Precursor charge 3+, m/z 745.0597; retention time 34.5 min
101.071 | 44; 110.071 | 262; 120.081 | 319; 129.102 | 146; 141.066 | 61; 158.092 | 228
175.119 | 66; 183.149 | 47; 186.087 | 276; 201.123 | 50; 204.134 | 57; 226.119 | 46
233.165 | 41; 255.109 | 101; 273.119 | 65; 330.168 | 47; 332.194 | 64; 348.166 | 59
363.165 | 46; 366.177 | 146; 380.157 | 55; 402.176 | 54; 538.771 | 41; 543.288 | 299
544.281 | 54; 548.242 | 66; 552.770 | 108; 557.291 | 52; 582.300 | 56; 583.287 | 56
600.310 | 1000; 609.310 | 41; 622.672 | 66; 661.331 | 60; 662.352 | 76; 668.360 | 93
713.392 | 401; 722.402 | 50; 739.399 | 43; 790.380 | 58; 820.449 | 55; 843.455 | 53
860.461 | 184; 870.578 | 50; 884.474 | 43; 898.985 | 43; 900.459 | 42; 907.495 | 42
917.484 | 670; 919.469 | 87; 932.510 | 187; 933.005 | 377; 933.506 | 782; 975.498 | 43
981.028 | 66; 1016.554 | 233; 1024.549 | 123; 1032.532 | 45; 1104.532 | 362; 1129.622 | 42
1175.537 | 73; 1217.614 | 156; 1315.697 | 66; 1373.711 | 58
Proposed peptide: NASFQIEKGEIVGFLGPNGAGK
Reliability: very high, 99%
Molecular formula: C100H157N27O31
Mass error: +1.5 ppm
Explained intensity: 65%
Bonds covered: 17 of 21
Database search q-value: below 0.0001
Observed mass: 2232.157 Da
Residues the ladder does not order: N1-A2, P17-N18, G19-A20, G21-K22
Labelled peaks: [(101.071, "imm(Q)"), (120.081, "imm(F)"), (129.102, "y1-H2O+"), (158.092, "a2+"), (186.087, "b2+"), (204.134, "y2+"), (255.109, "b3-H2O+"), (273.119, "b3+"), (332.194, "y4+"), (363.165, "internal SFQ"), (402.176, "b4-H2O+"), (543.288, "y6+"), (548.242, "b5+"), (552.770, "b10++"), (583.287, "y7-NH3+"), (600.310, "y7+"), (609.310, "b11++"), (661.331, "b6+"), (713.392, "y8+"), (722.402, "y15++"), (790.380, "b7+"), (843.455, "y17++"), (860.461, "y9+"), (898.985, "y18-NH3++"), (900.459, "b8-H2O+"), (907.495, "y18++"), (917.484, "y10+"), (975.498, "b9+"), (981.028, "y19++"), (1016.554, "y11+"), (1024.549, "y20++"), (1104.532, "b10+"), (1217.614, "b11+"), (1315.697, "y14+"), (1373.711, "b13+")]

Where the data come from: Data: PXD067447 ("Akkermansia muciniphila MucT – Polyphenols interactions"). The specimen is from Akkermansia muciniphila ATCC BAA-835. Sample conditions: strain: MucT (ATCC BAA-835); material: cells; medium: basal medium; treatment: vehicle control; time: 21 h. Protein cleavage by trypsin. The fragmentation method was HCD, and the measurements were made on Orbitrap Exploris 480.